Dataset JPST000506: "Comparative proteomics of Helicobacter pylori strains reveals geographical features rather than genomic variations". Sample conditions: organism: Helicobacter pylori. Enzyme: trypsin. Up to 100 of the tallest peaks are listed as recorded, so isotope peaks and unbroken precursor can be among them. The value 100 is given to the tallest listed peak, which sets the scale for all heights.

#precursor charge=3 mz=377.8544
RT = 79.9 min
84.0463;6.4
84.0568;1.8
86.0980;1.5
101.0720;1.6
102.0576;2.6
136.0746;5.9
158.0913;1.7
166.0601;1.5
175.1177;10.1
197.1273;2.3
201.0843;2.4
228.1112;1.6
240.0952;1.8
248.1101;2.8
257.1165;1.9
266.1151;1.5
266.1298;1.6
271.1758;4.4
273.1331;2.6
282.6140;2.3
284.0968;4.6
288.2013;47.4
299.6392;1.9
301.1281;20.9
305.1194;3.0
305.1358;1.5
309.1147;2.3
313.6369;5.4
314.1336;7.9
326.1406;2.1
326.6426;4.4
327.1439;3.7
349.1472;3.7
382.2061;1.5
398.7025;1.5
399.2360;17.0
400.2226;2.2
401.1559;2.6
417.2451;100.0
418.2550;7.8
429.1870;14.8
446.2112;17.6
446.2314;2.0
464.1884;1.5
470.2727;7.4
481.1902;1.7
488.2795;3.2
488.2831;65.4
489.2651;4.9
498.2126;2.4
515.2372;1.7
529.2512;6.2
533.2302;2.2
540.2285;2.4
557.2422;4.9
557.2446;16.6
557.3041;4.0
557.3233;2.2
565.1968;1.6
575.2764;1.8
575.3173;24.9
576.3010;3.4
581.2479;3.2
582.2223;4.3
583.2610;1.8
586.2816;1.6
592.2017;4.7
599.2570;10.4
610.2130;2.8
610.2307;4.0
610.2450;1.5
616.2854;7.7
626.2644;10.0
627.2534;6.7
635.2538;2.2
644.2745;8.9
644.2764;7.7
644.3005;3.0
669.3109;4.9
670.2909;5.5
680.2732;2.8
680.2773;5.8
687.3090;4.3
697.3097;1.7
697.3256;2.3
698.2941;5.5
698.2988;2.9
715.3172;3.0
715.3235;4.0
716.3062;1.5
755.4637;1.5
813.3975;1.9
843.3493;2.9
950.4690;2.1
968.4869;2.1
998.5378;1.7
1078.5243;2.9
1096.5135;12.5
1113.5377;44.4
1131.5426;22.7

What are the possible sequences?
YHQQSAEIR [very strong, 99%]

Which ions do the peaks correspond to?
175.1177: y1
288.2013: y2
417.2451: y3
488.2831: y4
575.3173: y5
968.4869: y8
301.1281: b2
429.1870: b3
557.2446: b4
644.2764: b5
715.3172: b6
158.0913: y1-NH3
271.1758: y2-NH3
399.2360: y3-H2O
400.2226: y3-NH3
470.2727: y4-H2O
557.3041: y5-H2O
950.4690: y8-H2O
626.2644: b5-H2O
627.2534: b5-NH3
313.6369: b5-H2O++
314.1336: b5-NH3++
697.3097: b6-H2O
698.2941: b6-NH3
273.1331: a2
529.2512: a4
616.2854: a5
1131.5426: prec
201.0843: int(AE)
86.0980: immonium L/I
101.0720: immonium Q
136.0746: immonium Y

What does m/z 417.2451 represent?
The peak at m/z 417.2451 is the ion y3, which here means the last 3 residues (EIR), charge 1+.

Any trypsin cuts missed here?
Count: 0.